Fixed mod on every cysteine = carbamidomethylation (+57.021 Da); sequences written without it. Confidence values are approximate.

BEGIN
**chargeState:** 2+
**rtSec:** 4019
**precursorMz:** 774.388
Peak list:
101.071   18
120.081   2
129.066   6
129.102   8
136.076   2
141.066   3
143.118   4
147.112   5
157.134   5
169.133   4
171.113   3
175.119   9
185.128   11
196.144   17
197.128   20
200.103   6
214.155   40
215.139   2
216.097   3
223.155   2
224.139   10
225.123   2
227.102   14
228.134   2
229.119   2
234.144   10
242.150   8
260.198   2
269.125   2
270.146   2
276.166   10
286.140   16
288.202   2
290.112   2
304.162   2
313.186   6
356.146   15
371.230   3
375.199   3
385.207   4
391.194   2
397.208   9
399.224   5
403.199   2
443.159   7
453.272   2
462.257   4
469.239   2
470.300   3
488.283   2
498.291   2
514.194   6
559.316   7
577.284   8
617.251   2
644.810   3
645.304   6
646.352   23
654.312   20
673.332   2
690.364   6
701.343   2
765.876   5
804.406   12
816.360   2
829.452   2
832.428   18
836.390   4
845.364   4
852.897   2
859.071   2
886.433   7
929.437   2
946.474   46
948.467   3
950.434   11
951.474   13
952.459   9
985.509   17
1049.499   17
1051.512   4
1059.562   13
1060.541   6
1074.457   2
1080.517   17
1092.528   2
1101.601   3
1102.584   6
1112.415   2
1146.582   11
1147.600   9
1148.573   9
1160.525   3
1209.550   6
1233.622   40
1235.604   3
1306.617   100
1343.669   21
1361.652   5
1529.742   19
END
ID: QLPEEFNIDEVSK, 0.90
Theoretical neutral mass: 1546.7515 Da
Bonds covered: 10 of 12
From protein: Dynein, axonemal, heavy chain 3, isoform D (Dnah3, Q9VZ77)
Explained peaks: 1306.617: y11, 214.155: a2, 101.071: a1, 1080.517: y9, 356.146: internal PEE, 951.474: y8, 804.406: y7, 234.144: y2, 224.139: b2-H2O, 129.102: y1-H2O, 577.284: y5, 242.150: b2, 1209.550: y10, 690.364: y6, 645.304: y11-NH3++, 147.112: y1, 765.876: precursor-NH3++, 462.257: y4, 375.199: internal FNI, 644.810: y11-H2O++, 617.251: internal PEEFN, 701.343: y12-H2O++, 120.081: Imm-F, 225.123: b2-NH3, 673.332: y6-NH3
Apparently also in the isolation window: GLDLVVNAM[Oxidation]NIDTR/2 at m/z 773.90, with 171.113: b2, 175.119: y1, 276.166: y2, 286.140: b3, 391.194: y3, 399.224: b4, 498.291: b5, 836.390: y7, 950.434: y8, 1049.499: y9, 1148.573: y10

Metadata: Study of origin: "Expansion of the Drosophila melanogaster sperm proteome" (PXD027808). Source organism: Drosophila melanogaster. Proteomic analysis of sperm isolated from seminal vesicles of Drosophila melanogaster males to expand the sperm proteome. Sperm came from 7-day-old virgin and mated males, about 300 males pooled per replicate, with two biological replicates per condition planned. Sperm in LDS buffer with reducing agent, 1D SDS-PAGE, in-gel trypsin digestion; nano C18 EASY-spray column, 120 min acetonitrile gradient; Q Exactive, data-dependent Top 20 MS/MS. Proteins were proteolysed with trypsin. Which instrument? Q Exactive.